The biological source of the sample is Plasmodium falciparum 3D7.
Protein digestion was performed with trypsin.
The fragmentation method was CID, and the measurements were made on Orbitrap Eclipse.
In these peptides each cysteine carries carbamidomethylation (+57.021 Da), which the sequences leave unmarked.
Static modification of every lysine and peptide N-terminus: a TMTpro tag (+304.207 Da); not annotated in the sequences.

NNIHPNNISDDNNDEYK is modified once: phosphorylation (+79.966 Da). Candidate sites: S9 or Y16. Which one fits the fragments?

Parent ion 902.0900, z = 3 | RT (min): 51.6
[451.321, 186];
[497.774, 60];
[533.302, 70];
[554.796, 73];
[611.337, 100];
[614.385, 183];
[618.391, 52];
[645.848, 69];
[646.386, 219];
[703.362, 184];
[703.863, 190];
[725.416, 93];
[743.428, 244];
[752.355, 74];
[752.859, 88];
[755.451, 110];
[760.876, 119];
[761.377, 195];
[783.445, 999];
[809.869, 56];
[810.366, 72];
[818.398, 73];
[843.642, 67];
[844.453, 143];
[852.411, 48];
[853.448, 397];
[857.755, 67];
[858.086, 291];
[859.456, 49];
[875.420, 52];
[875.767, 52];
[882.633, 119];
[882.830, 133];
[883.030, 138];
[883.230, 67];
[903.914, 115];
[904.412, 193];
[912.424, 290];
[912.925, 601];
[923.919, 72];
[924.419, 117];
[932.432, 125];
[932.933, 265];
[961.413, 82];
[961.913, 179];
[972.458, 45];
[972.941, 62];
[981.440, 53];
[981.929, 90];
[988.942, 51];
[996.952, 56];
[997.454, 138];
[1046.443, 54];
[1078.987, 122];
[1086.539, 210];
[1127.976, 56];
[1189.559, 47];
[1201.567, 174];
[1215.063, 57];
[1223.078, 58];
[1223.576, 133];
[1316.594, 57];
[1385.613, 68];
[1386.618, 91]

NNIHPNNIS[Phospho]DDNNDEYK, with S9 as the site. Ion(s) y2 at 614.385, y3 at 743.428 and y6 at 1086.539: match for S9, no match for Y16.

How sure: 99%
Ion assignments: {"451.32": "y1 +K", "614.39": "y2 +Y", "743.43": "y3 +E", "1086.54": "y6 +NND", "1201.57": "y7 +D", "1316.59": "y8 +D", "961.41": "y13 2+", "533.30": "b2 +NN", "646.39": "b3 +I", "783.45": "b4 +H", "497.77": "b6 2+ +PN", "554.80": "b7 2+ +N", "611.34": "b8 2+ +I", "752.36": "b10 2+ +S[Phospho]D", "809.87": "b11 2+ +D", "725.42": "y3-H2O", "1385.61": "y9-H3PO4", "912.42": "y13-H3PO4 2+", "645.85": "b9-H3PO4 2+", "703.36": "b10-H3PO4 2+", "760.88": "b11-H3PO4 2+", "932.43": "b14-H3PO4 2+", "996.95": "b15-H3PO4 2+", "618.39": "a3", "755.45": "a4", "703.86": "b10-H3PO4 2+ isotope", "752.86": "b10 2+ isotope", "761.38": "b11-H3PO4 2+ isotope", "810.37": "b11 2+ isotope", "912.93": "y13-H3PO4 2+ isotope", "932.93": "b14-H3PO4 2+ isotope", "961.91": "y13 2+ isotope", "1386.62": "y9-H3PO4 isotope"}